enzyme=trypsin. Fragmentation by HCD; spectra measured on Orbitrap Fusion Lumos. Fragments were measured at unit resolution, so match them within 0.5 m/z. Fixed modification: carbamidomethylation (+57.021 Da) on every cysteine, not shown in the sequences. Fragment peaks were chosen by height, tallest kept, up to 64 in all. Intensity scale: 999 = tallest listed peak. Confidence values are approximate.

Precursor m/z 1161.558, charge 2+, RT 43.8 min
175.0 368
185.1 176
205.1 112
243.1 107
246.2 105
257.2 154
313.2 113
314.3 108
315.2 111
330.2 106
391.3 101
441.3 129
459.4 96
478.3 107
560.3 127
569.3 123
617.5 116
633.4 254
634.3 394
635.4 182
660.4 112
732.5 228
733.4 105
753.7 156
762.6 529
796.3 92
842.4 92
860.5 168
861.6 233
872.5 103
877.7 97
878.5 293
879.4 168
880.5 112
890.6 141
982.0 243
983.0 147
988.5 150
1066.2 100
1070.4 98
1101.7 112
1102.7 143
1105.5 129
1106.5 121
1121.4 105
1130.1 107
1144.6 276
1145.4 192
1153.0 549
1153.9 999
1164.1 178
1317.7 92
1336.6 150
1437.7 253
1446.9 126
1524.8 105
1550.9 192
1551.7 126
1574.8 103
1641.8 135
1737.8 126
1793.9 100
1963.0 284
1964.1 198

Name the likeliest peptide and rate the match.
ALQQQYQQLVEDEDRSSER
P(correct): 99%
Next best: nothing close

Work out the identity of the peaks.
[(1153.0, "precursor-H2O^2"), (634.3, "y5"), (175.0, "y1"), (878.5, "y7"), (732.5, "b6"), (635.4, "y5 13C"), (185.1, "b2"), (860.5, "b7"), (879.4, "y7 13C"), (988.5, "b8"), (1105.5, "y9-NH3"), (441.3, "b4"), (569.3, "b5"), (313.2, "b3"), (1101.7, "b9"), (478.3, "y4"), (733.4, "b6 13C"), (391.3, "y3"), (877.7, "y14^2"), (842.4, "b7-H2O"), (1317.7, "y11-NH3")]

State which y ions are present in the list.
y1, y3, y4, y5, y7 and y14.

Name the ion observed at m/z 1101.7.
The ion b9 accounts for m/z 1101.7: the first 9 residues (ALQQQYQQL), charge 1+.

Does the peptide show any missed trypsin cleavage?
1, on the C-terminal side of R15.

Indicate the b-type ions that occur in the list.
b2, b3, b4, b5, b6, b7, b8 and b9.